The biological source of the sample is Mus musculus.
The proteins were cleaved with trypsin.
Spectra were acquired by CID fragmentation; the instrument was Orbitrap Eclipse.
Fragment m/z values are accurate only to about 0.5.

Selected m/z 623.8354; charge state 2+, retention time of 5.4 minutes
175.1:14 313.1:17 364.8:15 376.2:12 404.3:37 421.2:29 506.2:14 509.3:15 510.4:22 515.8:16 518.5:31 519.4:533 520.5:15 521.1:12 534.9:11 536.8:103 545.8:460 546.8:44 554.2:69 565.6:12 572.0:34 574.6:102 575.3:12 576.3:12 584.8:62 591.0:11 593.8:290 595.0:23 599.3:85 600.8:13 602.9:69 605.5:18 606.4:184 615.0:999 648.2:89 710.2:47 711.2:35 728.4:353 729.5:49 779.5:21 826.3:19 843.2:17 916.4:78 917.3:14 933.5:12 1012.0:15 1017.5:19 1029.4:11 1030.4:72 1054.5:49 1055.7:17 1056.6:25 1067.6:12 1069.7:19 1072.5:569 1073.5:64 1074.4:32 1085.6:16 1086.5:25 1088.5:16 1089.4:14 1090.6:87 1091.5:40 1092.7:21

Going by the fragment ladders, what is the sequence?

Since the precursor at m/z 623.8354 has charge 2+, its neutral mass is 1245.656 Da.

From a start of water plus a proton (19.018), the y ions read from the C-terminal end:
y1 175.1: +156.1 = R
y ion 599.3: +424.2 = an unresolved gap
y ion 728.4: +129.1 = E
MH+ exceeds the last y ion by 518.3, corresponding to a gap consistent with D + V, or L/I + T, after taking off the terminal +304.21

Start at 1.007 (a proton) and follow the b series from the N-terminus:
b1 404.3: +403.3 = V with the terminal +304.21
b2 519.4: +115.1 = D
b3 648.2: +128.8 = E
b4 779.5: +131.3 = M
b5 916.4: +136.9 = H
b6 1072.5: +156.1 = R
What is left from the last b ion to MH+ less water: 156.2 = R

The assignment is [TMTpro]-VDEMHRR, and calculation gives its mass as 1245.657 Da.

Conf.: 99%
Interpreted peaks: 175.1: y1, 404.3: b1, 519.4: b2, 520.5: b2 13C, 536.8: b6^2+, 599.3: y4, 615.0: precursor-18^2+, 648.2: b3, 728.4: y5, 729.5: y5 13C, 779.5: b4, 916.4: b5, 917.3: b5 13C, 1054.5: b6-18, 1055.7: b6-18 13C, 1072.5: b6, 1073.5: b6 13C